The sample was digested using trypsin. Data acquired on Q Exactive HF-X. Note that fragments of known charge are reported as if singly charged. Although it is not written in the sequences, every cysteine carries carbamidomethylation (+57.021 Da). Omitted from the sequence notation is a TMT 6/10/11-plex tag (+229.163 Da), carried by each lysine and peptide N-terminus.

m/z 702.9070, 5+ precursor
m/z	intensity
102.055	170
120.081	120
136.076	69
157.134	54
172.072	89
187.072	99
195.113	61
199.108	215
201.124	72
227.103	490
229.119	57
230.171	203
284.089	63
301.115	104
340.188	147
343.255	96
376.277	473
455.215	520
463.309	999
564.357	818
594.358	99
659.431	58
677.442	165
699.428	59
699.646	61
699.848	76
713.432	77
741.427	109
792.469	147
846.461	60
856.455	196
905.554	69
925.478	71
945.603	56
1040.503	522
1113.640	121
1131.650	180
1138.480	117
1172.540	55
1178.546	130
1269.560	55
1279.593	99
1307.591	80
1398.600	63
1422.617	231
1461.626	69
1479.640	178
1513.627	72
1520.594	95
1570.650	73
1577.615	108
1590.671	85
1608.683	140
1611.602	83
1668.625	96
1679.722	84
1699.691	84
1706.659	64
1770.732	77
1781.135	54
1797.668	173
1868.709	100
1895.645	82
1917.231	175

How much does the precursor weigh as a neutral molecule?
The neutral mass is 3509.499 Da, from (m/z − 1.00728) × 5.

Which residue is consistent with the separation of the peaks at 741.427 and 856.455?
A gap of 115.028 fits aspartate (D), residue mass 115.027.

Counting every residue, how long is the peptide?
The peptide is 27 residues long.

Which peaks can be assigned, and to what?
376.277 (y1) | 463.309 (y2) | 564.357 (y3) | 677.442 (y4) | 792.469 (y5) | 905.554 (y6) | 1131.650 (y8) | 343.255 (b1) | 594.358 (b4) | 741.427 (b5) | 856.455 (b6) | 1138.480 (b8) | 1895.645 (b14) | 659.431 (y4-H2O) | 1113.640 (y8-H2O) | 925.478 (b7-H3PO4) | 1040.503 (b8-H3PO4) | 1611.602 (b12-H3PO4) | 1668.625 (b13-H3PO4) | 1797.668 (b14-H3PO4) | 1868.709 (b15-H3PO4) | 713.432 (a5) | 172.072 (int. NG) | 187.072 (int. GE) | 199.108 (int. EP-CO) | 201.124 (int. LD-CO) | 227.103 (int. EP) | 229.119 (int. LD) | 301.115 (int. NGE) | 340.188 (int. PEL) | 455.215 (int. PELD) | 102.055 (E immonium) | 120.081 (F immonium) | 230.171 (intact tag)

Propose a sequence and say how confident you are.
{"LHGGFDS[Phospho]DCS[Phospho]EDGEALNGEPELDLTSK": "99%"}